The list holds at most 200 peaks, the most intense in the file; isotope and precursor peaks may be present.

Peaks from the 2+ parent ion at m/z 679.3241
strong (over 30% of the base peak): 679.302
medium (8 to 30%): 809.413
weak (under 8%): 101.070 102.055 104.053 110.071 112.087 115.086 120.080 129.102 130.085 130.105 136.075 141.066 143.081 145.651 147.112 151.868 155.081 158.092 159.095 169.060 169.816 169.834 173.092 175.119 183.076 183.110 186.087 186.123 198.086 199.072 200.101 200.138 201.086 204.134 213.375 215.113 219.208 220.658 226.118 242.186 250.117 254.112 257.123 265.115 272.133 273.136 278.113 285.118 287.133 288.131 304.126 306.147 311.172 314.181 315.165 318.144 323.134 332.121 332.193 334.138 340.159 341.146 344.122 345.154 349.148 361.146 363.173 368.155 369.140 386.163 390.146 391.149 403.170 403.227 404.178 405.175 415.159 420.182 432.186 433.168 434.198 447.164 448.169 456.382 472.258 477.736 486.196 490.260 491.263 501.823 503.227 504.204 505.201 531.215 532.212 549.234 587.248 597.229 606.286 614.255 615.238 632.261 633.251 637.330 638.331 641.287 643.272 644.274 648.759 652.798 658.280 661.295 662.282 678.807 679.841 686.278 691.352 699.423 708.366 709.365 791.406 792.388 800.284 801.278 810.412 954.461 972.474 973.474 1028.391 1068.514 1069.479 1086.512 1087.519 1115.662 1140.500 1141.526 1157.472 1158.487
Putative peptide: EAANYTAFSAQGK (near certain)
Elemental formula: C59H88N16O21; Matched intensity: 41%; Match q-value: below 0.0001; Observed mass: 1356.634 Da
Assigned peaks:
y8	809.413
y7	708.366
y6	637.330
y1-H2O	129.102
y5	490.260
y9	972.474
b2	201.086
internal-AN	186.087
a2	173.092
y2	204.134
y8 iso1	810.412
immonium Y	136.075
b4-H2O	368.155
y10	1086.512
internal-AN-CO	158.092
b5-H2O	531.215
y4	403.227
b2-H2O	183.076
y3	332.193
y7 iso1	709.365
y3-NH3	315.165
y9 iso1	973.474
b3-H2O	254.112
y1	147.112
y6 iso1	638.331
y3-H2O	314.181
b4	386.163
a1	102.055
internal-NY-CO	250.117
y10 iso1	1087.519
b4-NH3	369.140
immonium F	120.080
b5-NH3	532.212
internal-ANY	349.148
internal-AAN	257.123
y9-H2O	954.461
internal-NY	278.113
y8-H2O	791.406
internal-AQ	200.101
b5	549.234
b6-NH3	633.251
y1-H2O iso1	130.105
y2-H2O	186.123
y5 iso1	491.263
b6-H2O	632.261
internal-AA-CO	115.086
y8-NH3	792.388
internal-SAQ	287.133
internal-AN-CO iso1	159.095
internal-AA	143.081
internal-YT	265.115
y9-H2O++	477.736
y1-NH3	130.085
y12-NH3++	606.286
y5-H2O	472.258
y10-H2O	1068.514
immonium Q	101.070
y10-NH3	1069.479
y7-NH3	691.352

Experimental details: Source organism: Maribacter sp. MAR_2009_72. The sample: strain: MAR_2009_72 (DSM 29384); material: cells; medium: HaHa_100V with 0.3 g/L casamino acids; treatment: galactose; dose: 2 g/L; time: harvest at OD600 0.25. Proteins were digested with trypsin. For these measurements the instrument was Q Exactive HF and fragmentation was done by HCD.